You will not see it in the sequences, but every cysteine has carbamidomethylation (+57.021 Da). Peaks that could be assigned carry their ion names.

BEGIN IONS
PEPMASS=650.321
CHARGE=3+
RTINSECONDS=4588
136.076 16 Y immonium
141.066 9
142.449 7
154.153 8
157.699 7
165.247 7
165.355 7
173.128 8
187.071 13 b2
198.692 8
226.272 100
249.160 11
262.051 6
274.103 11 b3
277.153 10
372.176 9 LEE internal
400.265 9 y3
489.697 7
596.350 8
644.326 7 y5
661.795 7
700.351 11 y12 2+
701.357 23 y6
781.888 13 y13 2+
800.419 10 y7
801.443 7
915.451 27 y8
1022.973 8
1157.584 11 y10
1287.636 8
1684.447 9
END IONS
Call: ADSLYLEEIDVGEDKPR (prob. 0.99)
PTMs: none
Formula: C84H133N21O32
Calculated monoisotopic mass: 1947.9426 Da
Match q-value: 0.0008
Cleavage: one end was not made by the enzyme
Stretches of unproven order: A1-D2, L6-E7, E8-I9, E13-D14, K15-R17

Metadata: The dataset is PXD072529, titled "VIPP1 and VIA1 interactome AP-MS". Species listed for the study: Synechocystis sp. PCC 6803 and Chlamydomonas reinhardtii. The study identifies interaction partners of the chloroplast protein VIA1 and the thylakoid remodelling factor VIPP1, using FLAG and anti-VIPP1 co-immunoprecipitation with mass spectrometry in Chlamydomonas reinhardtii under standard and high light, in wild type and via1 backgrounds, with bead-only or untagged controls. A FLAG IP of a tagged VIA1 ortholog in Synechocystis sp. PCC 6803 tests conservation. Conditions of this sample: extract: co-immunoprecipitation eluate, in-gel trypsin digest. Cleavage enzyme: trypsin. Fragmentation = HCD.